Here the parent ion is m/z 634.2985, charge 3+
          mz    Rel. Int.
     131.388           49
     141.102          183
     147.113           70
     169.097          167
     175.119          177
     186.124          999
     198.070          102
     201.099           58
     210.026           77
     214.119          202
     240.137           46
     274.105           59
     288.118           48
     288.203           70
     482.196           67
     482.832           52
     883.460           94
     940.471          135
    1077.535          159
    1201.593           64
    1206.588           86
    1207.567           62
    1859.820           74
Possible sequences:
1. NVDSAAHEHGSGWQHLR (prob. 90%)
Modified residues: none | Molecular formula: C80H117N29O26 | Calculated monoisotopic mass: 1899.8725 Da | Explained intensity: 64% | Bond coverage: 7 of 16 | Protein match: Uncharacterized protein (LtaPh_3633600, A0A640L0U1) | Location: 65-81 | Organism: Leishmania tarentolae | Residues the ladder does not order: N1-V2, D3-H7, S11-H15
Fragment matches: a2 186.124, b2 214.119, y1 175.119, y9 1077.535, y8 940.471, y7 883.460, y10 1206.588, y2 288.203, internal-DSA 274.105

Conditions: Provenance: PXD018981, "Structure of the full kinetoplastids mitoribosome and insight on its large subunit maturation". Organisms in this study: Leishmania tarentolae and Trypanosoma cruzi cruzi. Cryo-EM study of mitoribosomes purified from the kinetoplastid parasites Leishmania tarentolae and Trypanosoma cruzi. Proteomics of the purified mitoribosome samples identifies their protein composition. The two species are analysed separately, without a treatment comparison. For digestion, trypsin was used. Instrument used: Q Exactive.